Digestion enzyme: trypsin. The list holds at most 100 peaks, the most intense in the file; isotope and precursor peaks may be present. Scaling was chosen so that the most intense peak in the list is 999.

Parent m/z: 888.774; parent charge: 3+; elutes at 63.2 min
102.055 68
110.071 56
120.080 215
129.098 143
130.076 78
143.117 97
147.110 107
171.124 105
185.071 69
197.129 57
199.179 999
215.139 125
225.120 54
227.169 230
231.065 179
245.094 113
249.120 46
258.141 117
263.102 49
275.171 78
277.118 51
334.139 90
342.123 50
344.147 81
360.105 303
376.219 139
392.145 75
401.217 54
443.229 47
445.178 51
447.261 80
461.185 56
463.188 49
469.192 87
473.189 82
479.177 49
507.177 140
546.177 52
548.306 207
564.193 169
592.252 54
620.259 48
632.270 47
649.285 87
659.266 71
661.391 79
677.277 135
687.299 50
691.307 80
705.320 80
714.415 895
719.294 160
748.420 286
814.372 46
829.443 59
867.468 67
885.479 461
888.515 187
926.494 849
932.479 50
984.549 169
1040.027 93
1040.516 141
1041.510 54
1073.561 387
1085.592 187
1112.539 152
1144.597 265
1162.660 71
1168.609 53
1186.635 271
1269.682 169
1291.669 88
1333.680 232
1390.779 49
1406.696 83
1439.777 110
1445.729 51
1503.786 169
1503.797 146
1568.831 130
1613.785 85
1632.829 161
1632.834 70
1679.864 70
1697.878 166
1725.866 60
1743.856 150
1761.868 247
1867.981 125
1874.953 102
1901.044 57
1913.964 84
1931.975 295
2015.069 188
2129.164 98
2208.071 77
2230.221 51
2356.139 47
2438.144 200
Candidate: IIN[+0.9840]DEFGIEEGLM[+15.9949]TTVHSITATQK, fairly high, 85%
Chemical formula: C115H186N28O42S
Calculated mass: 2663.3000 Da
Explained intensity: 46%
Precursor neutral mass: 2663.300 Da
Fragment annotation:
E immonium 102.055
H immonium 110.071
F immonium 120.080
a2 199.179
y2 275.171
EFG internal 334.139
IN[+0.9840]D internal 344.147
N[+0.9840]DE internal 360.105
y3 376.219
DEF internal 392.145
y4 447.261
IN[+0.9840]DE internal 473.189
y5 548.306
y6 661.391
y7 748.420
y8-H2O 867.468
y8 885.479
y9 984.549
y19++ 1040.027
y10 1085.592
y11 1186.635
y12-CH4SO 1269.682
y12 1333.680
y14-CH4SO 1439.777
y14 1503.786
y15-CH4SO 1568.831
y15 1632.829
y16-CH4SO 1697.878
y16-H2O 1743.856
y16 1761.868
y18-CH4SO 1867.981
y17 1874.953
y18-H2O 1913.964
y18 1931.975
y20 2208.071
y22 2438.144